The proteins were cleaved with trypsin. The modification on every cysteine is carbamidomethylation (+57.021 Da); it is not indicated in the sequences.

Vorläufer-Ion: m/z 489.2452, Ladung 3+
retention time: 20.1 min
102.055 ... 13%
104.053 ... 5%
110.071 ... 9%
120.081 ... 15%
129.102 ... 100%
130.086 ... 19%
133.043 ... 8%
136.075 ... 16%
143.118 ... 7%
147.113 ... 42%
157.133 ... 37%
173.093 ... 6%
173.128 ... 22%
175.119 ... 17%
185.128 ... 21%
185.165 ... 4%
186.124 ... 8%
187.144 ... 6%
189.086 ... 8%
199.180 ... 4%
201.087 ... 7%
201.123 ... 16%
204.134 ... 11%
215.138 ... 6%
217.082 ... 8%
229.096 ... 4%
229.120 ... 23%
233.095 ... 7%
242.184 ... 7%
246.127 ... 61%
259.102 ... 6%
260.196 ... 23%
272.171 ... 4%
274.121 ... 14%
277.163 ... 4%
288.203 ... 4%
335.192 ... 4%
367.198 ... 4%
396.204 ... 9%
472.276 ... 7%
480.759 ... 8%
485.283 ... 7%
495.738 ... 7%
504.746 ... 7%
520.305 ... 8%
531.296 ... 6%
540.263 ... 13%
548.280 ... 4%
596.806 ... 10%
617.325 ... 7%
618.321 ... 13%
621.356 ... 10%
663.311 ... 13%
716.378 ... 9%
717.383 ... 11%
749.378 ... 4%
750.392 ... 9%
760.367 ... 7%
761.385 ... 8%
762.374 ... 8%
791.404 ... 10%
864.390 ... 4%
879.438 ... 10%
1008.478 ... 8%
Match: CIIAEEETGKTSK - 0.99
Mods: only the fixed ones
Chemical formula: C60H104N16O24S
Precursor error: +0.5 ppm
Intensity explained: 43%
Bonds covered: 9 of 12
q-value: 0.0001
Order not shown by the fragments: C1-I2, G9-K10, T11-S12
Explained peaks:
m/z 129.102: y1-H2O
m/z 246.127: a2
m/z 147.113: y1
m/z 130.086: y1-NH3
m/z 274.121: b2
m/z 102.055: immonium E
m/z 540.263: y10^2+
m/z 596.806: y11^2+
m/z 879.438: y8
m/z 621.356: y6
m/z 750.392: y7
m/z 1008.478: y9
m/z 133.043: a1
m/z 520.305: y5
m/z 495.738: y9-H2O^2+
m/z 504.746: y9^2+
m/z 335.192: y3